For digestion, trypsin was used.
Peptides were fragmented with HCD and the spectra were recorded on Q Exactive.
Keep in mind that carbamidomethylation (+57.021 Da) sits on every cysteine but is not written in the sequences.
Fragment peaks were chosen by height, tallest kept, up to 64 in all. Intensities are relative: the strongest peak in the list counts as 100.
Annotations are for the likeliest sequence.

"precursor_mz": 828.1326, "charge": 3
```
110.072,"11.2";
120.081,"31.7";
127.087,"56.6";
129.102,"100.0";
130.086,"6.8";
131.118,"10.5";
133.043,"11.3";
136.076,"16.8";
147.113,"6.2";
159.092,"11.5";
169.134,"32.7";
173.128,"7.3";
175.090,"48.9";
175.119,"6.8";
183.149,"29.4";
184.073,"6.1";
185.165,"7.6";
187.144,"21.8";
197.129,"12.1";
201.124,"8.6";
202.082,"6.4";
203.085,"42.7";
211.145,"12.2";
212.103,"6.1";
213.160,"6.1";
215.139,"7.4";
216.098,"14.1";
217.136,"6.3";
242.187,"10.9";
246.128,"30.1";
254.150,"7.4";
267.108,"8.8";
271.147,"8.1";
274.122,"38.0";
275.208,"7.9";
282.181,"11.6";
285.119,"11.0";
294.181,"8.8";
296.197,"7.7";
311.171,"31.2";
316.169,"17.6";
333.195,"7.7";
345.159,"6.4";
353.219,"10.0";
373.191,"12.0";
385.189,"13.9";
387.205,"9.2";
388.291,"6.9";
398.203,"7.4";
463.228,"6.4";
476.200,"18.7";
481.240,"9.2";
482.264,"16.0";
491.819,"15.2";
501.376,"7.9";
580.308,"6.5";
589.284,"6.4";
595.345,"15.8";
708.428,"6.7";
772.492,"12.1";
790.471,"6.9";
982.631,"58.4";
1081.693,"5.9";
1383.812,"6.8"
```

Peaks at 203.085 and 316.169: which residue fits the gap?
The residue matching the gap of 113.084 is leucine or isoleucine (L/I), residue mass 113.084.

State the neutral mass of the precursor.
With 1.00728 as the proton mass, (m/z − 1.00728) × 3 = 2481.376 Da.

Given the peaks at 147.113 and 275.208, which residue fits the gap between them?
Observed 128.095, residue mass 128.095, matched to lysine (K).

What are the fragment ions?
147.113: y1, 275.208: y2, 388.291: y3, 501.376: y4, 772.492: y7, 982.631: y9, 491.819: y9++, 1081.693: y10, 1383.812: y13, 790.471: y15++, 203.085: b2, 316.169: b3, 476.200: b4, 589.284: b5, 129.102: y1-H2O, 130.086: y1-NH3, 175.090: a2, 282.181: int(PIA), 311.171: int(NPV), 353.219: int(PIAA), 373.191: int(CIV), 387.205: int(ICI), 398.203: int(PVNS), 482.264: int(PIAAE), 595.345: int(PIAAEI), 133.043: immonium C(cam)

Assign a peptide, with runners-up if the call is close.
AMICIVTNPVNSTVPIAAEILKK 0.99

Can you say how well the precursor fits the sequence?
The error is +2.4 ppm relative to the theoretical m/z of 828.1306.

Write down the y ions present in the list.
y1, y2, y3, y4, y7, y9, y10, y13 and y15.

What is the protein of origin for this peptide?
Malate dehydrogenase, mitochondrial (A0A1I8JSD7), residues 211 to 233 (shared; other genes: 8).

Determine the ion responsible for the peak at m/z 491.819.
At m/z 491.819 the ion is y9++, which denotes the last 9 residues (PIAAEILKK), charge 2+.